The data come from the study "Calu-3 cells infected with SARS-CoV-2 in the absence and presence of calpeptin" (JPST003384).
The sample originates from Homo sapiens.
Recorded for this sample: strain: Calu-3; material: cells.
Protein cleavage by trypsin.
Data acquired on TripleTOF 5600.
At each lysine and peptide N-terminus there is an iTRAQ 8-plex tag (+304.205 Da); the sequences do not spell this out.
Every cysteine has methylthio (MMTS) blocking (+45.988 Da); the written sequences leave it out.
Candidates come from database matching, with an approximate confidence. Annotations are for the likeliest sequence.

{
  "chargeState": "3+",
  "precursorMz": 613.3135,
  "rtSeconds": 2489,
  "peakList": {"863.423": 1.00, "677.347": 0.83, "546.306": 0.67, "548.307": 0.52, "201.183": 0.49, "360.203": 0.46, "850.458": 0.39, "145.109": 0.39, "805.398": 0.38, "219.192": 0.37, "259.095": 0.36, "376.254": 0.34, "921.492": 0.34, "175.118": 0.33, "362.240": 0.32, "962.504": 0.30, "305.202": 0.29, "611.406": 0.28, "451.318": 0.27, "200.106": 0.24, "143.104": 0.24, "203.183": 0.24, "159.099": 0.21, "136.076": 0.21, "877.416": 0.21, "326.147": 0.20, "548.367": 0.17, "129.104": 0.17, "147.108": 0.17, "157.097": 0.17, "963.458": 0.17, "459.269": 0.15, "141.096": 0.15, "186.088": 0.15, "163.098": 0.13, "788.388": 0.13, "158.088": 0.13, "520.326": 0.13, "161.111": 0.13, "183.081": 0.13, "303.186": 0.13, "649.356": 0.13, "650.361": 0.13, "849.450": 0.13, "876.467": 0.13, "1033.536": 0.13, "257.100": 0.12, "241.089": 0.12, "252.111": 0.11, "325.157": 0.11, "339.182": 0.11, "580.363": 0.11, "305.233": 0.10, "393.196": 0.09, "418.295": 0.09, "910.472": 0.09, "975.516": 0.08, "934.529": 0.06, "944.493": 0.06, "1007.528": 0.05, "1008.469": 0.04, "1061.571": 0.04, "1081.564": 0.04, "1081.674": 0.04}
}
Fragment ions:
b5: 863.423
b3: 677.347
y5: 546.306
b2: 548.307
y3: 360.203
y7: 805.398
y1: 175.118
b1: 362.240
b6: 962.504
y4: 459.269
b4-H2O: 788.388
a2: 520.326
a3: 649.356
b7: 1033.536
y6^2+: 339.182
y9: 975.516
b6-H2O: 944.493
Hits:
1) GWEEGVAQMSVGQR [secure, 99%]
Modified residues: only the fixed ones
Precursor error: +5.0 ppm
Matched intensity: 40%
Cleavages seen: 11 of 13
Organism: Homo sapiens
Measured neutral mass: 1836.919 Da
Order taken from the database: E4-G5, G12-Q13